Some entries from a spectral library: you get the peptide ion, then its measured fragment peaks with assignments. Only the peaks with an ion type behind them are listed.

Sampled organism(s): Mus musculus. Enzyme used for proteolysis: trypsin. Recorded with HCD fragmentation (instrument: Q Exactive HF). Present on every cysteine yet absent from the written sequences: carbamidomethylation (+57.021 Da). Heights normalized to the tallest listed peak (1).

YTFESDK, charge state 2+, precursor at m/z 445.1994
120.080;0.10 immonium F, 129.102;0.28 y1-H2O, 130.086;0.08 y1-NH3, 136.075;1.00 immonium Y, 147.112;0.22 y1,
237.122;0.26 a2, 247.107;0.04 b2-H2O, 262.138;0.09 y2, 265.117;0.07 b2, 349.170;0.24 y3,
460.202;0.06 y4-H2O, 478.212;0.13 y4, 625.280;0.30 y5, 726.328;0.26 y6
Certainty: confident

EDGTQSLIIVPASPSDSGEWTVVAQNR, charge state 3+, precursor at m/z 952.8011
141.102;0.16 int PA-CO, 157.096;0.11 int SP-CO, 159.091;0.25 immonium W, 169.096;0.39 int PA, 175.118;0.18 y1,
185.091;0.21 int SP, 227.174;0.09 int LI, 238.117;0.09 int PAS-H2O, 256.127;0.51 int PAS, 289.160;0.22 y2,
300.117;0.16 int PSD, 385.132;0.09 b4-H2O, 387.149;0.15 int SPSD, 417.218;0.32 y3, 488.255;0.97 y4,
513.192;0.15 b5-H2O, 531.203;0.09 b5, 555.242;0.17 int PASPSD, 573.212;0.19 int PSDSGE, 587.324;1.00 y5,
600.222;0.12 b6-H2O, 686.392;0.56 y6, 713.308;0.27 b7-H2O, 731.318;0.24 b7, 764.357;0.11 y14-H2O^2,
773.365;0.60 y14^2, 787.439;0.87 y7, 807.877;0.13 y15-H2O^2, 808.380;0.19 y15-H2O^2 M+1, 816.882;0.21 y15^2,
826.391;0.34 b8-H2O, 844.402;0.39 b8, 891.921;0.18 y17-H2O^2, 900.925;0.81 y17^2, 939.476;0.18 b9-H2O,
950.461;0.19 y18^2, 957.486;0.31 b9, 973.517;0.64 y8, 1038.546;0.11 b10-H2O, 1056.556;0.18 b10,
1102.560;0.16 y9, 1159.581;0.35 y10, 1246.613;0.32 y11, 1361.637;0.15 y12, 1448.672;0.15 y13,
1545.724;0.49 y14, 1632.757;0.13 y15, 1800.844;0.12 y17
Certainty: confident